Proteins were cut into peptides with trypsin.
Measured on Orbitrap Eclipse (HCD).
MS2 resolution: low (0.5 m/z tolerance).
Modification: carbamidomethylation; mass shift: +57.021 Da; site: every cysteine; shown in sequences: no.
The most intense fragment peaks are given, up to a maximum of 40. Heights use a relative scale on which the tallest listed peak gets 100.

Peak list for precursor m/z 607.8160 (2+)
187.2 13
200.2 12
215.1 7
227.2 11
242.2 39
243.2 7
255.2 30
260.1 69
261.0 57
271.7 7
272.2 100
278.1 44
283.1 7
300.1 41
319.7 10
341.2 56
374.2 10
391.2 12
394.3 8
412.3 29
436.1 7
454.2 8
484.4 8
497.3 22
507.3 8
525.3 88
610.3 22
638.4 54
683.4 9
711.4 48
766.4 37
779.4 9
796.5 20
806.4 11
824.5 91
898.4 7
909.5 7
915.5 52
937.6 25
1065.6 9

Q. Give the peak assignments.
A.
278.1 → y2
391.2 → y3
915.5 → y9
300.1 → b2
525.3 → b5
711.4 → b7
824.5 → b8
937.6 → b9
1065.6 → b10
260.1 → y2-18
374.2 → y3-17
898.4 → y9-17
283.1 → b2-17
507.3 → b5-18
806.4 → b8-18
272.2 → a2
497.3 → a5
683.4 → a7
796.5 → a8
909.5 → a9

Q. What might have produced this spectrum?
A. WLPAGDALLQM
Match probability: 99%

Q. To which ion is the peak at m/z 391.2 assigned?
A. For m/z 391.2, the assignment is y3: the last 3 residues (LQM), charge 1+.